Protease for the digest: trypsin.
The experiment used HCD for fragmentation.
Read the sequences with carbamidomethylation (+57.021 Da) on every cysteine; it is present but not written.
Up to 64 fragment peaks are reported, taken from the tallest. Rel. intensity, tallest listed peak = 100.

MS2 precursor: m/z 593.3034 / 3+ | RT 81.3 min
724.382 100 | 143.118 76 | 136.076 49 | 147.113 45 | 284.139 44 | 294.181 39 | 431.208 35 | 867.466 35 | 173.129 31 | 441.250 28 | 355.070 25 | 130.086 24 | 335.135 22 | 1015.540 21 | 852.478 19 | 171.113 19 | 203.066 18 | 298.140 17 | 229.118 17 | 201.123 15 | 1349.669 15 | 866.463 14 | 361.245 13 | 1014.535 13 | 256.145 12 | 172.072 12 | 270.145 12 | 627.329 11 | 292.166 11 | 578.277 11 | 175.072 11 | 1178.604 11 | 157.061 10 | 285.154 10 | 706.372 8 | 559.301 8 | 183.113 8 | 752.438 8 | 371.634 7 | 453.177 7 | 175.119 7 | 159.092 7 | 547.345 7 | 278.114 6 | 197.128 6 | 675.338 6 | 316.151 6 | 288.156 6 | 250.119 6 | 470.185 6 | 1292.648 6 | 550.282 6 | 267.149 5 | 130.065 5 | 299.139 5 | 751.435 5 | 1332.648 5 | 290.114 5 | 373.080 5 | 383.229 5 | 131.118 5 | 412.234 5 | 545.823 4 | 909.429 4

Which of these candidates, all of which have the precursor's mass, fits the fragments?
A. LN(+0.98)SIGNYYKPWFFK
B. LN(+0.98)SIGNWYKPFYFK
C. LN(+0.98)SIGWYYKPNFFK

LN(+0.98)SIGNYYKPWFFK, listed as A. b and y ions matched in the spectrum: 13 for A, 8 for B and 8 for C.

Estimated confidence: 99%
Fragment assignments:
| m/z | ion |
|---|---|
| 130.086 | y(1)-NH3 |
| 136.076 | Y immonium |
| 143.118 | internal IG-CO |
| 147.113 | y(1) |
| 159.092 | W immonium |
| 171.113 | internal IG |
| 172.072 | internal GN |
| 175.072 | internal N(+0.98)S-CO |
| 201.123 | a(2) |
| 203.066 | internal N(+0.98)S |
| 229.118 | b(2) |
| 250.119 | internal NY-CO |
| 256.145 | internal PW-CO |
| 278.114 | internal NY |
| 284.139 | internal PW |
| 285.154 | internal IGN |
| 288.156 | a(3) |
| 292.166 | internal YK |
| 294.181 | y(2) |
| 298.140 | b(3)-H2O |
| 316.151 | b(3) |
| 335.135 | internal GNY |
| 412.234 | internal KPW |
| 431.208 | internal PWF |
| 441.250 | y(3) |
| 559.301 | internal KPWF |
| 578.277 | internal PWFF |
| 627.329 | y(4) |
| 675.338 | y(10)(2+) |
| 724.382 | y(5) |
| 852.478 | y(6) |
| 1015.540 | y(7) |
| 1178.604 | y(8) |
| 1292.648 | y(9) |
| 1332.648 | y(10)-NH3 |
| 1349.669 | y(10) |